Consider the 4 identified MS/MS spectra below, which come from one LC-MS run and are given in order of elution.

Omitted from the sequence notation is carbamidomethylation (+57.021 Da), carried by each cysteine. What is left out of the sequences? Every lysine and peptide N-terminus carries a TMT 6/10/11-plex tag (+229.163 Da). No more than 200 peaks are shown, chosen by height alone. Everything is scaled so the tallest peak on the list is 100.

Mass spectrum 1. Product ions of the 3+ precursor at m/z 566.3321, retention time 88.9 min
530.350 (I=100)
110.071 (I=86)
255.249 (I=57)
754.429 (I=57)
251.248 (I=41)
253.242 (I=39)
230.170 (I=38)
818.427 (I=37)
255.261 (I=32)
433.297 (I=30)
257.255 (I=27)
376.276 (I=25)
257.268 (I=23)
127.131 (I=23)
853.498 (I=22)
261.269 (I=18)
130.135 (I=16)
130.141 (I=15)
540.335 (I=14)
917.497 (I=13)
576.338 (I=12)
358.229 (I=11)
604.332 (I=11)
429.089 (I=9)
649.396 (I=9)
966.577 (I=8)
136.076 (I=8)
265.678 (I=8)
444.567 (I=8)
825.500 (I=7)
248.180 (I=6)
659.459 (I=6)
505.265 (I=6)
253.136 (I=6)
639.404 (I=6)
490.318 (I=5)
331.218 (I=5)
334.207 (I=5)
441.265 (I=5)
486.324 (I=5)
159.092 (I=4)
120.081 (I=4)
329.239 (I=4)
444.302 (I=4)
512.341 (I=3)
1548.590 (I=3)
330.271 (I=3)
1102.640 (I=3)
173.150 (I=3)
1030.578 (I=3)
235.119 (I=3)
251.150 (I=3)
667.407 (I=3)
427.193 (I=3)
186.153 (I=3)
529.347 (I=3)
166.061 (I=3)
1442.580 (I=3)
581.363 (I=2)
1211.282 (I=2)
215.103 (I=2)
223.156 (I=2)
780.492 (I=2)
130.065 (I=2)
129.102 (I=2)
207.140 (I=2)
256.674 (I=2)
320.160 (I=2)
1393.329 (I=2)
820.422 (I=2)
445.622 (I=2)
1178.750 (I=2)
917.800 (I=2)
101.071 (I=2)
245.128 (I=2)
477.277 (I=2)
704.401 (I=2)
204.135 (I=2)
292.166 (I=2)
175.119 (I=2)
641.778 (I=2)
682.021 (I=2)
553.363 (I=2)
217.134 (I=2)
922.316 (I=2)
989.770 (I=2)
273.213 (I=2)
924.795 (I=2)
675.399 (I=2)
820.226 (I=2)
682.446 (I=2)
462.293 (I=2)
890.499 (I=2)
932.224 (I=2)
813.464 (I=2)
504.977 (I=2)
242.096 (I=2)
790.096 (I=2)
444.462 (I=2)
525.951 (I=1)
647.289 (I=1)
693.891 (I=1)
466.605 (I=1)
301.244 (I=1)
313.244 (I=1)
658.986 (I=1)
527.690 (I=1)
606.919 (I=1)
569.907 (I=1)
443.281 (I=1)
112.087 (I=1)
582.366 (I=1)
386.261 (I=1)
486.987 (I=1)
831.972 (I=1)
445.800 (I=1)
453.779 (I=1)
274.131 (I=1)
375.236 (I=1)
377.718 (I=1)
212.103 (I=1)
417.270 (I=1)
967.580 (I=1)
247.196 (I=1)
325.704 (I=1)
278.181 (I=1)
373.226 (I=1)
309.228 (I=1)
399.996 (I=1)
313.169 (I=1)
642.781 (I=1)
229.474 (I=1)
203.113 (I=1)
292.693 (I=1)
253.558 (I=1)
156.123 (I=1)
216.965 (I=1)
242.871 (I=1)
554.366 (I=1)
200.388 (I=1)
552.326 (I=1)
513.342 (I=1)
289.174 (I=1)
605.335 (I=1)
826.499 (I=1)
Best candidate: QM[Oxidation]VVDVLHPGK
Probability correct: 99%
Other contenders: none
Theoretical neutral mass: 1695.9748 Da
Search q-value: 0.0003
Fragment ions:
  101.07 imm(Q)
  110.07 imm(H)
  127.13 reporter ion
  130.14 reporter ion
  130.14 reporter ion
  230.17 cleaved tag
  265.68 y(3)++
  334.21 y(4)++
  358.23 b(1)
  376.28 y(1)
  433.30 y(2)
  441.27 b(2)-CH4SO
  505.27 b(2)
  512.34 y(3)-H2O
  513.34 y(3)-H2O isotope
  530.35 y(3)
  540.34 b(3)-CH4SO
  576.34 a(3)
  604.33 b(3)
  605.34 b(3) isotope
  639.40 b(4)-CH4SO
  649.40 y(4)-H2O
  667.41 y(4)
  754.43 b(5)-CH4SO
  780.49 y(5)
  818.43 b(5)
  853.50 b(6)-CH4SO
  917.50 b(6)
  966.58 b(7)-CH4SO
  967.58 b(7)-CH4SO isotope
  1030.58 b(7)

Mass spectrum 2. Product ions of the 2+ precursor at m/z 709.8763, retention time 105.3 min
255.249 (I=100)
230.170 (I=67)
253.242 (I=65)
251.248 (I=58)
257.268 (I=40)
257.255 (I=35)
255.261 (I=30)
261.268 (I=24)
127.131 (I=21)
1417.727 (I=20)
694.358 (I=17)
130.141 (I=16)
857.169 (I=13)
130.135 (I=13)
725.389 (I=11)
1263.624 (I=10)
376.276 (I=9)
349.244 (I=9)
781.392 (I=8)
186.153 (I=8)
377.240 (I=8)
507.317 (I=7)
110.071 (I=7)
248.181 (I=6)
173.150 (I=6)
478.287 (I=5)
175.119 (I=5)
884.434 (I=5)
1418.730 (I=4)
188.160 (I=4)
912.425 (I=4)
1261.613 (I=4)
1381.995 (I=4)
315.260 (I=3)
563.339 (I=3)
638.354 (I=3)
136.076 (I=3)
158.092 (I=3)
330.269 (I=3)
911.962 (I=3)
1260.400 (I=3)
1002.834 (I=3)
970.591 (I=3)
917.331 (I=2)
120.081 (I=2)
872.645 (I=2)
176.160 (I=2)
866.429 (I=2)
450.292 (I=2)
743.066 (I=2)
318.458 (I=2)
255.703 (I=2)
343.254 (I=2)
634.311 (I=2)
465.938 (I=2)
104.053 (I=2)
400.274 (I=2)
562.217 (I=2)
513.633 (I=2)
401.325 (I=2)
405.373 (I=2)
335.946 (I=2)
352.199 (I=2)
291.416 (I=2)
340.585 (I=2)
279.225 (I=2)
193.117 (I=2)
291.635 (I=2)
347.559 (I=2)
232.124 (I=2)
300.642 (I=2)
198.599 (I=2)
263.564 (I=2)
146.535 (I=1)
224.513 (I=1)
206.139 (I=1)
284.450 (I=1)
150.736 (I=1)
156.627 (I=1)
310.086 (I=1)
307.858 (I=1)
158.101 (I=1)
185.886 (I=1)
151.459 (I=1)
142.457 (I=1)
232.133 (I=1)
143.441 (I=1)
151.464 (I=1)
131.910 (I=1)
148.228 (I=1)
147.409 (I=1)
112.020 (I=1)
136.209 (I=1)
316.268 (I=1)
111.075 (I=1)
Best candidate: FTTDSMMK
Probability correct: 90%
Other contenders: none
Theoretical neutral mass: 1417.7351 Da
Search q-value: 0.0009
Fragment ions:
  104.05 imm(M)
  120.08 imm(F)
  127.13 reporter ion
  130.14 reporter ion
  130.14 reporter ion
  230.17 cleaved tag
  349.24 a(1)
  376.28 y(1)
  377.24 b(1)
  450.29 a(2)
  478.29 b(2)
  507.32 y(2)
  638.35 y(3)
  694.36 b(4)
  725.39 y(4)
  781.39 b(5)
  884.43 a(6)
  912.43 b(6)

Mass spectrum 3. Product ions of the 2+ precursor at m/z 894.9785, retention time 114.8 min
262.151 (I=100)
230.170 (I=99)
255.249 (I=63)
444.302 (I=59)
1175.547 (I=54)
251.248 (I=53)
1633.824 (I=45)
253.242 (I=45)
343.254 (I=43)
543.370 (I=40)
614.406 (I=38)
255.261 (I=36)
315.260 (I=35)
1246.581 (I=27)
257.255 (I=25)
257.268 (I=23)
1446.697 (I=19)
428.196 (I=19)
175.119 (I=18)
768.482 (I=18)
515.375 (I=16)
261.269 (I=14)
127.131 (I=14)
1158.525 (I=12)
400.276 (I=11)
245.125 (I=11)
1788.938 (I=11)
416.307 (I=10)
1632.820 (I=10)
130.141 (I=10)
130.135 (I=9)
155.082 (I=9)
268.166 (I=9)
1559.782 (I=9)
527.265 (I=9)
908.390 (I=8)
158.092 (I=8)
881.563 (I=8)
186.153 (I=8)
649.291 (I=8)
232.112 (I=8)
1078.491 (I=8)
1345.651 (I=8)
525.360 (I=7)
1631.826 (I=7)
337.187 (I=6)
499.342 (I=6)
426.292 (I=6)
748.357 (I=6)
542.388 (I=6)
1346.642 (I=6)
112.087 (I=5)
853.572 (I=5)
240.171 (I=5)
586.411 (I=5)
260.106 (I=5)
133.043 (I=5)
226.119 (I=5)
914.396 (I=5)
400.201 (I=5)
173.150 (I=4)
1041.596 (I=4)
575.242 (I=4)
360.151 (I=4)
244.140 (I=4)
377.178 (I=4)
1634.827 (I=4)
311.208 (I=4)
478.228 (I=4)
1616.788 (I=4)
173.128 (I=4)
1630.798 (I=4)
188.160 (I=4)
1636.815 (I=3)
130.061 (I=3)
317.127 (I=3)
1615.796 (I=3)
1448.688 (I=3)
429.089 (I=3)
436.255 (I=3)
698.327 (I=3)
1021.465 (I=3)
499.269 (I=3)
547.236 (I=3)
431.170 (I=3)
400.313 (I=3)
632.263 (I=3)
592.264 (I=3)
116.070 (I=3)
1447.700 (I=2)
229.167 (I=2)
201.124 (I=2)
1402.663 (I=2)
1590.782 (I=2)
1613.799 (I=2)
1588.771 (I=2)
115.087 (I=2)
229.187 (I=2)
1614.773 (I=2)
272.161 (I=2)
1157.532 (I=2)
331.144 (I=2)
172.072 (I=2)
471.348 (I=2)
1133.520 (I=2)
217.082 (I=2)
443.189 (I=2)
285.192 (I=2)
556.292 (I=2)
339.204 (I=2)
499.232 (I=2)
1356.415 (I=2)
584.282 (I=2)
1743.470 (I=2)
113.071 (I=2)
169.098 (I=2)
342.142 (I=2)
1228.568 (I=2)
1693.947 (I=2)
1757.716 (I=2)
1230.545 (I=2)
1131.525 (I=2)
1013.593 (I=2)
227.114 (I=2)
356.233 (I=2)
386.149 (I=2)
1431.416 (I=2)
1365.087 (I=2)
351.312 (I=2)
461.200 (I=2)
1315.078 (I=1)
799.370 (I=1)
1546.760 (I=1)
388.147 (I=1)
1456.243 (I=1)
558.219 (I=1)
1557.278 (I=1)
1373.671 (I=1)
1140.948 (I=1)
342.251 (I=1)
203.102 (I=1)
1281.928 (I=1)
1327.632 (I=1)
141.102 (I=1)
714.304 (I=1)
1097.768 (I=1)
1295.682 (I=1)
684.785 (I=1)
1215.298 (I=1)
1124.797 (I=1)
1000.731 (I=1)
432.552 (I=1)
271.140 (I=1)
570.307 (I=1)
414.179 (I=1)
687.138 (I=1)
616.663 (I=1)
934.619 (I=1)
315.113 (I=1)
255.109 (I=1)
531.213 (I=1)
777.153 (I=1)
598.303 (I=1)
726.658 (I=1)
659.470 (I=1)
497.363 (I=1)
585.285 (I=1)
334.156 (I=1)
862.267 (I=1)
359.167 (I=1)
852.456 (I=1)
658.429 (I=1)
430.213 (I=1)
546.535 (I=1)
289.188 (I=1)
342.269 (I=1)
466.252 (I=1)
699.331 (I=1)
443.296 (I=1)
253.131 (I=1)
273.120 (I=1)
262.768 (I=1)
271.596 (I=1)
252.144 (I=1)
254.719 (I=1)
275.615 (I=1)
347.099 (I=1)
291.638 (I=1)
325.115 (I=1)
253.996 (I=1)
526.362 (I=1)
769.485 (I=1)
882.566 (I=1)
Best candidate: LTVAPGICVGNTDSR
Probability correct: 99%
Other contenders: none
Theoretical neutral mass: 1787.9403 Da
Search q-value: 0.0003
Fragment ions:
  112.09 imm(R-NH3)
  127.13 reporter ion
  130.14 reporter ion
  130.14 reporter ion
  133.04 imm(C(cam))
  141.10 internal AP-CO
  155.08 internal PG
  158.09 y(1)-NH3
  169.10 internal AP
  172.07 internal GN
  173.13 internal TV-CO
  175.12 y(1)
  201.12 internal TV
  217.08 internal TD
  226.12 internal APG
  230.17 cleaved tag
  232.11 internal CV-CO
  244.14 y(2)-H2O
  245.13 y(2)-NH3
  255.11 internal GNT-H2O
  260.11 internal CV
  262.15 y(2)
  268.17 internal VAP
  271.14 internal VGN
  272.16 internal TVA
  273.12 internal GNT
  315.26 a(1)
  317.13 internal CVG
  331.14 internal GIC
  339.20 internal APGI
  343.25 b(1)
  359.17 y(3)-H2O
  360.15 y(3)-NH3
  377.18 y(3)
  388.15 internal GNTD
  416.31 a(2)
  426.29 b(2)-H2O
  428.20 internal PGIC
  430.21 internal GICV
  431.17 internal CVGN
  444.30 b(2)
  461.20 y(4)-NH3
  478.23 y(4)
  515.38 a(3)
  525.36 b(3)-H2O
  526.36 b(3)-H2O isotope
  527.27 internal PGICV
  543.37 b(3)
  575.24 y(5)-NH3
  584.28 internal PGICVG
  585.29 internal PGICVG isotope
  586.41 a(4)
  592.26 y(5)
  614.41 b(4)
  632.26 y(6)-NH3
  649.29 y(6)
  748.36 y(7)
  768.48 b(6)
  769.49 b(6) isotope
  853.57 a(7)
  881.56 b(7)
  882.57 b(7) isotope
  908.39 y(8)
  1021.47 y(9)
  1041.60 b(8)
  1078.49 y(10)
  1157.53 y(11)-H2O
  1158.53 y(11)-NH3
  1175.55 y(11)
  1228.57 y(12)-H2O
  1246.58 y(12)
  1327.63 y(13)-H2O
  1345.65 y(13)
  1446.70 y(14)
  1447.70 y(14) isotope
  1788.94 precursor

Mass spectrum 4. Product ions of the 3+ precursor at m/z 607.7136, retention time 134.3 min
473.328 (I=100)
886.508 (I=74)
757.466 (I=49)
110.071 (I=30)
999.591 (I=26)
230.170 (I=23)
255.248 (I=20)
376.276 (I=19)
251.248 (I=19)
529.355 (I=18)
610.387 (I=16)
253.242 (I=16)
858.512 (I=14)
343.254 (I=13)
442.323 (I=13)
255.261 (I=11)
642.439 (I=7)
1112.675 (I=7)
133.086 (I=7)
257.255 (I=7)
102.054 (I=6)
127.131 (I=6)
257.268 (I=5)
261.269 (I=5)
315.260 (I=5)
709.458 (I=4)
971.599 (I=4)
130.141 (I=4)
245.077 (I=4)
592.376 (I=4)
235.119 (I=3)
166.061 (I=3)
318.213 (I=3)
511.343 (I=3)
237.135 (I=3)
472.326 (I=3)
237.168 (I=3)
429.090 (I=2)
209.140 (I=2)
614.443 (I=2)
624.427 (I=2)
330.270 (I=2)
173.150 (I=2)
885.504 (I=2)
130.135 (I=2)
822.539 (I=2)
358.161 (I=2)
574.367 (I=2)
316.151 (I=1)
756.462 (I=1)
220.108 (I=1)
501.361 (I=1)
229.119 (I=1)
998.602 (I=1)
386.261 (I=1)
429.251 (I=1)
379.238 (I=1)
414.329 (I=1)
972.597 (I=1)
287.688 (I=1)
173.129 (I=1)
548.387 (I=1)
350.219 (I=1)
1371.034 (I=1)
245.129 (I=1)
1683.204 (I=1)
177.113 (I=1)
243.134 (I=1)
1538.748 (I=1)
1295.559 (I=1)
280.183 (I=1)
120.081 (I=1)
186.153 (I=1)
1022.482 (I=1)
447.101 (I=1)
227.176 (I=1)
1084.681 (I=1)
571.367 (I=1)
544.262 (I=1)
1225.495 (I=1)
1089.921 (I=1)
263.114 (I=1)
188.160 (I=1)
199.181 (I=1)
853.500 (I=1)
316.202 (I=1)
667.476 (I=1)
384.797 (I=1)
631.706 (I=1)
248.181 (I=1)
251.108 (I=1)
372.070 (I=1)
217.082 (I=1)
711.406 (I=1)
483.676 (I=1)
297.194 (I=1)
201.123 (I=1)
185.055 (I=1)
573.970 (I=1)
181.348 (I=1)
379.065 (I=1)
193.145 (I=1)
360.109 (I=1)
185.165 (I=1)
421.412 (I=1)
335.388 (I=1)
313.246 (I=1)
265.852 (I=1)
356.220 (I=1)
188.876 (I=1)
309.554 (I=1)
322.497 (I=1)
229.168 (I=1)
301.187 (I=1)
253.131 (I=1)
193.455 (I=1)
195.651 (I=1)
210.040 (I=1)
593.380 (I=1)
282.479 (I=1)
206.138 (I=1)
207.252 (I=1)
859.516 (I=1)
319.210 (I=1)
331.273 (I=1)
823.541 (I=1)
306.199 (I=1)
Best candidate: IVSIDEIIVHPK
Probability correct: 99%
Other contenders: none
Theoretical neutral mass: 1820.1177 Da
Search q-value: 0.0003
Fragment ions:
  102.05 imm(E)
  110.07 imm(H)
  127.13 reporter ion
  130.14 reporter ion
  130.14 reporter ion
  173.13 internal SI-CO
  199.18 internal II-CO
  201.12 internal SI
  209.14 internal VH-CO
  217.08 internal DE-CO
  227.18 internal II
  229.12 internal ID
  230.17 cleaved tag
  235.12 internal HP
  237.14 internal VH
  237.17 y(2)++
  243.13 internal EI
  245.08 internal DE
  315.26 a(1)
  316.15 internal SID
  343.25 b(1)
  350.22 internal IVH
  356.22 internal EII
  358.16 internal IDE
  376.28 y(1)
  414.33 a(2)
  442.32 b(2)
  473.33 y(2)
  501.36 a(3)
  511.34 b(3)-H2O
  529.36 b(3)
  592.38 y(3)-H2O
  593.38 y(3)-H2O isotope
  610.39 y(3)
  614.44 a(4)
  624.43 b(4)-H2O
  642.44 b(4)
  709.46 y(4)
  757.47 b(5)
  822.54 y(5)
  823.54 y(5) isotope
  858.51 a(6)
  859.52 a(6) isotope
  886.51 b(6)
  971.60 a(7)
  972.60 a(7) isotope
  999.59 b(7)
  1084.68 a(8)
  1112.68 b(8)

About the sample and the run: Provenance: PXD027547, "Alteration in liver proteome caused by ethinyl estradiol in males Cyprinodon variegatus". The sample was obtained from Cyprinodon variegatus. Experimental condition: run type: fraction series; material: liver; sex: male; TMT mix: 5 ethinyl estradiol 100 ng/L pools and 5 solvent control (DMSO) pools; time: 7 days exposure. Protease used: trypsin. MS/MS acquired on LTQ Orbitrap Elite.